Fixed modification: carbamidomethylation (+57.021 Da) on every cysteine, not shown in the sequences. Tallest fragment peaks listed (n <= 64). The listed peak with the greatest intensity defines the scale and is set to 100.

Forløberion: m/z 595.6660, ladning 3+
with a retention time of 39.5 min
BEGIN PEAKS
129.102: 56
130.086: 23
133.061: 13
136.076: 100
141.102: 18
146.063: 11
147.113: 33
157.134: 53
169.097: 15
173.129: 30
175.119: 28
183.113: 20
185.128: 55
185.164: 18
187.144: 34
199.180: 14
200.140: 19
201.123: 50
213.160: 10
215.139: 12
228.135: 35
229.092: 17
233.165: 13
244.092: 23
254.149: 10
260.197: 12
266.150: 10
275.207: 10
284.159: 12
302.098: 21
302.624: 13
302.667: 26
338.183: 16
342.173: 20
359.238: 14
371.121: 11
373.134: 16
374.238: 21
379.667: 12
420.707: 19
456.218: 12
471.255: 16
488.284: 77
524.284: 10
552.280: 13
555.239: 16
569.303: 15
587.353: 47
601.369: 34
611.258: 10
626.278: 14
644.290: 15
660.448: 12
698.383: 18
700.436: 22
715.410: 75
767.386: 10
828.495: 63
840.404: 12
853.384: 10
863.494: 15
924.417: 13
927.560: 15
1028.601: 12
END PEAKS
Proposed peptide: LAADDASLTVLNLNNIK (confident)
Calculated monoisotopic mass: 1783.9680 Da | Precursor error: +4.6 ppm | Bond coverage: 10 of 16
Annotated peaks: y1-H2O at 129.102; y1-NH3 at 130.086; y1 at 147.113; a2 at 157.134; b2 at 185.128; y2 at 260.197; internal ADD at 302.098; internal AADD at 373.134; y3 at 374.238; internal NLNN at 456.218; y4-NH3 at 471.255; y4 at 488.284; y5 at 601.369; b7-H2O at 626.278; b7 at 644.290; y6-NH3 at 698.383; y6 at 715.410; y7 at 828.495; b9-H2O at 840.404; y8 at 927.560

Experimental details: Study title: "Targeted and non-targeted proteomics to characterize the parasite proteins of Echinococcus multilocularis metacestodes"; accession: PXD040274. Sample organism: Echinococcus multilocularis. Conditions of this sample: material: metacestode vesicle tissue; method: nanoLC C18, Q Exactive, data-dependent label-free. The peptides come from proteins digested with trypsin. The fragments were produced by HCD.